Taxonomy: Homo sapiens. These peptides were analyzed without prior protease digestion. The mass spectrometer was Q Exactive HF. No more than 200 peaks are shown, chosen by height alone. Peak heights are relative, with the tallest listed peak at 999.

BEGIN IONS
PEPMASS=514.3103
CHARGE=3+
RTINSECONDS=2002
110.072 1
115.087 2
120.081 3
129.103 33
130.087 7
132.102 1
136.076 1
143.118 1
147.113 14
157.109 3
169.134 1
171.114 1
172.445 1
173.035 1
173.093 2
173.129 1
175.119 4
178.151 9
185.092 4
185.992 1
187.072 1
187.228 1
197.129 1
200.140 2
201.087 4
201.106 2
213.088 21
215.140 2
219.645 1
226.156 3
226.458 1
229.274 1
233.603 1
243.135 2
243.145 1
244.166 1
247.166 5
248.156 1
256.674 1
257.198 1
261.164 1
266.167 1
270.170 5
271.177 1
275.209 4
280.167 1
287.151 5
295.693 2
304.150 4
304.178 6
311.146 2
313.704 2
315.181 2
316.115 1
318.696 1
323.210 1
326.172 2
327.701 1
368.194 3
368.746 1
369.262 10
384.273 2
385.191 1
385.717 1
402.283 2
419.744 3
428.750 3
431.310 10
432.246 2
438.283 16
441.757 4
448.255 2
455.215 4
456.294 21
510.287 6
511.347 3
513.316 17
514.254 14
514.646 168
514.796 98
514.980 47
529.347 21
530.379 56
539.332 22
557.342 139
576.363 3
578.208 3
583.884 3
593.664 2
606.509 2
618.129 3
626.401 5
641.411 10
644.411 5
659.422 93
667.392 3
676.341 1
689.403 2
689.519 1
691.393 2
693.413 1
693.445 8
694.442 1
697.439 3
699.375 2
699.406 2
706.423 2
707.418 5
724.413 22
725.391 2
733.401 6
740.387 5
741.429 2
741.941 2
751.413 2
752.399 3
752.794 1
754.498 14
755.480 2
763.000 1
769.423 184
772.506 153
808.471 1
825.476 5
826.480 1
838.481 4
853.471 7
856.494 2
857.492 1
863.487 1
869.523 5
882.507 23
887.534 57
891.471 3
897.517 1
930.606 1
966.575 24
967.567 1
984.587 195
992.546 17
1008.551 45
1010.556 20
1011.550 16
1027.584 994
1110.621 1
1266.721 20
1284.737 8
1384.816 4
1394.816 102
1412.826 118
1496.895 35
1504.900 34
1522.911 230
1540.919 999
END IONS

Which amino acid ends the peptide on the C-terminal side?
Lysine, written K.

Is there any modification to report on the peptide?
No, none to report.

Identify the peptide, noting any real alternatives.
RVLSTPDLEVRKK (99%)

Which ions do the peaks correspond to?
- b2-NH3^2, 120.081
- y1-H2O, 129.103
- y1-NH3, 130.087
- y1, 147.113
- b4-H2O^2, 219.645
- y2-H2O, 257.198
- b5-H2O^2, 270.170
- y2, 275.209
- b6-H2O^2, 318.696
- internal PDL, 326.172
- b6^2, 327.701
- b3, 369.262
- internal VRK, 384.273
- y3, 431.310
- b4-H2O, 438.283
- b8^2, 441.757
- internal PDLE, 455.215
- b4, 456.294
- internal EVRK, 513.316
- a5, 529.347
- y4, 530.379
- b5-H2O, 539.332
- b5, 557.342
- y5-H2O, 641.411
- y5, 659.422
- b12-NH3^2, 689.403
- a7, 741.429
- b7-H2O, 751.413
- b7-NH3, 752.399
- y6-H2O, 754.498
- y6-NH3, 755.480
- b7, 769.423
- y6, 772.506
- y7-H2O, 869.523
- b8, 882.507
- y7, 887.534
- y8-H2O, 966.575
- y8, 984.587
- b10, 1110.621
- b11, 1266.721
- y12, 1384.816
- b12, 1394.816
- prec, 1540.919

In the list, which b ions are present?
b3, b4, b5, b6, b7, b8, b10, b11 and b12.

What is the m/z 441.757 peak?
Ion: b8^2. m/z: 441.757. Corresponds to the first 8 residues (RVLSTPDL), charge 2+.

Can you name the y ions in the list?
y1, y2, y3, y4, y5, y6, y7, y8 and y12.